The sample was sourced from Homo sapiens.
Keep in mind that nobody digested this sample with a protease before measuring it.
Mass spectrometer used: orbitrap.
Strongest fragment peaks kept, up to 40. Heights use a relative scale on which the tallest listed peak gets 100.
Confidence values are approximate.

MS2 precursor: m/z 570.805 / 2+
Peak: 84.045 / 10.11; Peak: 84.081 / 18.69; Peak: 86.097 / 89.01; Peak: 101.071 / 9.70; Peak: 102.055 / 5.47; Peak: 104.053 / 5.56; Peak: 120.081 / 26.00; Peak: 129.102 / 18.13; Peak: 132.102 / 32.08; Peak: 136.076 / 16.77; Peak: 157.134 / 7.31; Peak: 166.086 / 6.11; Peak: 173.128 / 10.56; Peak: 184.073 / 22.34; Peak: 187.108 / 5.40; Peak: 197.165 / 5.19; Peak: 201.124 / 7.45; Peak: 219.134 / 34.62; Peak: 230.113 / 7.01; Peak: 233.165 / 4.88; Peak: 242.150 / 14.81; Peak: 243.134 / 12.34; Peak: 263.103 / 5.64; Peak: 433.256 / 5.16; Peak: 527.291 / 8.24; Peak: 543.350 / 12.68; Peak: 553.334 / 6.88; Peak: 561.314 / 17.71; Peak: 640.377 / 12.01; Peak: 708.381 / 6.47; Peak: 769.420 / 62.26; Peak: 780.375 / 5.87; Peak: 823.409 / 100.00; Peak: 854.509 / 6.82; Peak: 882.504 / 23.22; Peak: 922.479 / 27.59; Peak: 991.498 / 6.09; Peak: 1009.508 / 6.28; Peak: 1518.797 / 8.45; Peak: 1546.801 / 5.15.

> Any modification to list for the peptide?
No.

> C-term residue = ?
Leucine or isoleucine, i.e. L/I.

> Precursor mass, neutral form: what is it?
The value is 1139.595 Da, the product of (m/z − 1.00728) and 2.

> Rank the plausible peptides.
RLYQFDVSL (secure, 99%)

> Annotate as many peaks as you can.
b6 (823.409); immonium L/I (86.097); y2 (219.134); y1 (132.102); b7 (922.479); immonium F (120.081); b4 (561.314); immonium Y (136.076); immonium Q-NH3 (84.045); immonium Q (101.071); y2-H2O (201.124); b5 (708.381); b8 (1009.508); b8-H2O (991.498); internal FD (263.103); internal VS (187.108); b3 (433.256)

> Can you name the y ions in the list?
y1 and y2.